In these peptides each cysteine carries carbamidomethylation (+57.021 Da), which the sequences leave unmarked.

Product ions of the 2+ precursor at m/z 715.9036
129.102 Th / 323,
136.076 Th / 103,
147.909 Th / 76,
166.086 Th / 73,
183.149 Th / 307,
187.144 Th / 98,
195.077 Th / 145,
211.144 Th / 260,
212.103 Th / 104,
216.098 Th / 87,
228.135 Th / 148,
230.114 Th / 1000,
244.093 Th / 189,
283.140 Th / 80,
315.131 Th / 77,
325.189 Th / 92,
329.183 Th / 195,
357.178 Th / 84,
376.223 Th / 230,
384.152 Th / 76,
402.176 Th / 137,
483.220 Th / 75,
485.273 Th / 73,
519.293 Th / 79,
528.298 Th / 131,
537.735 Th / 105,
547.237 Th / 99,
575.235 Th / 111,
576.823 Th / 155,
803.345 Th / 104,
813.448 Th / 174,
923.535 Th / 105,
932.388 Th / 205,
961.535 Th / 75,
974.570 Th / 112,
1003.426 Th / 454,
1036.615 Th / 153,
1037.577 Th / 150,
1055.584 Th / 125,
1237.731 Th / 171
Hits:
* TQVQKEVKNPLF (99%)
PTMs: none
Molecular formula: C65H107N17O19
Calculated mass: 1429.7929 Da
Error: -0.2 ppm
Intensity explained: 54%
Bond coverage: 7 of 11
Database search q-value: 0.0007
Source protein: Large ribosomal subunit protein eL8 (rpl-7A, Q966C6)
Precursor neutral mass: 1429.793 Da
Residues the ladder does not order: T1-Q2, K5-V7, K8-N9
Marked peaks:
166.086	y1
183.149	int PL-CO
211.144	int PL
212.103	b2-H2O
228.135	int QV
230.114	b2
325.189	int NPL
329.183	b3
376.223	y3
485.273	int VQKE
519.293	b9-H2O^2+
528.298	b9^2+
576.823	b10^2+
813.448	b7
923.535	b8-H2O
974.570	y8
1037.577	b9-H2O
1055.584	b9

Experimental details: The sample was obtained from Caenorhabditis elegans. Recorded for this sample: strain: syp-4::ha(ie29); gfp::cosa-1(meIs8); genotype: HA-tagged SYP-4, GFP-tagged COSA-1; material: meiotic nuclei from germline; time: young adult (48 hours after L1); medium: peptone-enriched nematode growth medium with E. coli OP50; treatment: bait: anti-HA antibody (SYP-4::HA); extract: anti-HA immunoprecipitation, in-gel digestion. Proteolysis: chymotrypsin.